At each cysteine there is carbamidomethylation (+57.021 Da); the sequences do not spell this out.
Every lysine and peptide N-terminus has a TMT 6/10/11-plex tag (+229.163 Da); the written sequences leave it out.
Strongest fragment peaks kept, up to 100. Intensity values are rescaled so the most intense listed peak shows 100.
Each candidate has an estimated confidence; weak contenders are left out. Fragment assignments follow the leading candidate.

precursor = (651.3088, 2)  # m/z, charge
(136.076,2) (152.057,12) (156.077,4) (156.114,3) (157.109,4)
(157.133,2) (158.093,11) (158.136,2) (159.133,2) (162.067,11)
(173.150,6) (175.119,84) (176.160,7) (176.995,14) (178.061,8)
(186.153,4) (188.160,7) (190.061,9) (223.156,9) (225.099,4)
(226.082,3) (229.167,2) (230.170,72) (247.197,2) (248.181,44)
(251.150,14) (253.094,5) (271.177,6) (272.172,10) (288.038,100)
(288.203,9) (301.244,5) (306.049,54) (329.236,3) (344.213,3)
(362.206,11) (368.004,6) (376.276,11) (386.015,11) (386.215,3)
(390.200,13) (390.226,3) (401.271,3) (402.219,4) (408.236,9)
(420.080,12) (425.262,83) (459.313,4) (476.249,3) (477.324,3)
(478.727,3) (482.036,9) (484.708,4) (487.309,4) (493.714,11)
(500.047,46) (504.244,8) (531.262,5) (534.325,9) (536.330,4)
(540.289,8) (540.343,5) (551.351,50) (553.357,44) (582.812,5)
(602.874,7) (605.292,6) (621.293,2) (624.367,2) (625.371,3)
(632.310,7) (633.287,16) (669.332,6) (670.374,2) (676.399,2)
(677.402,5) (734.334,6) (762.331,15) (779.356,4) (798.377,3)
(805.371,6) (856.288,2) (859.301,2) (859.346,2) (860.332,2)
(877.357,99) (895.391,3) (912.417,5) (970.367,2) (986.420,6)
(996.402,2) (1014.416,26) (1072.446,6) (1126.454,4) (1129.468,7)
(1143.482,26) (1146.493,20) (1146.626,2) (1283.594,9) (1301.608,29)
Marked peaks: y1 +R at 175.119 | y2 +L at 288.203 | y3 +H at 425.262 | y4 +D at 540.289 | y5 +E at 669.332 | y6 +E at 798.377 | y7 +N at 912.417 | b1 +C at 390.200 | b2 +N at 504.244 | b3 +E at 633.287 | b4 +E at 762.331 | b5 +D at 877.357 | b6 +H at 1014.416 | y1-H2O at 157.109 | y1-NH3 at 158.093 | y2-NH3 at 271.177 | y3-NH3 at 408.236 | y7-NH3 at 895.391 | b5-H2O at 859.346 | b5-NH3 at 860.332 | b6-H2O at 996.402 | a1 at 362.206 | a2 at 476.249 | a3 at 605.292 | a4 at 734.334 | a6 at 986.420 | parent at 1301.608 | cleaved tag at 230.170
Peptide: CNEEDHLR
Chance of being right: 65%
Could also be: CNEEDHIR - 30%
I/L variants: identical fragment masses.
Measured neutral mass: 1300.603 Da

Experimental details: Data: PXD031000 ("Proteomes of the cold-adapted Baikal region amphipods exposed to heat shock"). The sample: organism: Eulimnogammarus verrucosus; material: whole body; mixed conditions: heat shock (24.6 °C, 24 h), control 6 °C before and after exposition, pooled reference. Digestion protease: trypsin. Analysis was carried out on Q Exactive. Fragment m/z values are singly charged equivalents where a charge could be assigned, and as recorded otherwise.